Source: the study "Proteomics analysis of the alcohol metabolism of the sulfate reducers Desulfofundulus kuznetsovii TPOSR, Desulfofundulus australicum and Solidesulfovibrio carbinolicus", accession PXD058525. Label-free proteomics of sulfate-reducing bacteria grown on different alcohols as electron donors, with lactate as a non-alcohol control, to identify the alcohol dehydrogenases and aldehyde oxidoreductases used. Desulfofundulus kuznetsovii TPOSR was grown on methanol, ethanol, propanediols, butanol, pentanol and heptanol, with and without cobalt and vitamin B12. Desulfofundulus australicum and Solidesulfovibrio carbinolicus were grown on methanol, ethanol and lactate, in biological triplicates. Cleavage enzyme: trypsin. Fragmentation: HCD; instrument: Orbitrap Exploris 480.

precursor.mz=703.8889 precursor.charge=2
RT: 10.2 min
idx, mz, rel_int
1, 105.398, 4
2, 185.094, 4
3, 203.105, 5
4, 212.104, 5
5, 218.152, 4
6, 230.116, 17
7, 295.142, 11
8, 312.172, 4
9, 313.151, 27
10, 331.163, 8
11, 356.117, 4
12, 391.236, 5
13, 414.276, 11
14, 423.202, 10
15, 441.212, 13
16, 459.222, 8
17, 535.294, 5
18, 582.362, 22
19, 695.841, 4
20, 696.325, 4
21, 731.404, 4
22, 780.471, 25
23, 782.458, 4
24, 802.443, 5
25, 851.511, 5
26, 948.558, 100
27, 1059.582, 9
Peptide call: GATTQPAPTPAPVAK
Reliability: 99%
Molecular formula: C62H103N17O20 | Precursor error: +4.8 ppm | Matched intensity: 82% | Backbone bonds with an ion: 8 of 14 | Protein: TolC family protein (C3Y92_01715, A0A4P6HH02) | Location: 57-71
Peak labels:
218.152,y2
414.276,y4
582.362,y6
780.471,y8
851.511,y9
948.558,y10
230.116,b3
331.163,b4
459.222,b5
1059.582,y11-NH3
212.104,b3-H2O
313.151,b4-H2O
441.212,b5-H2O
185.094,internal-TT-H2O
203.105,internal-TT
535.294,internal-PAPTPA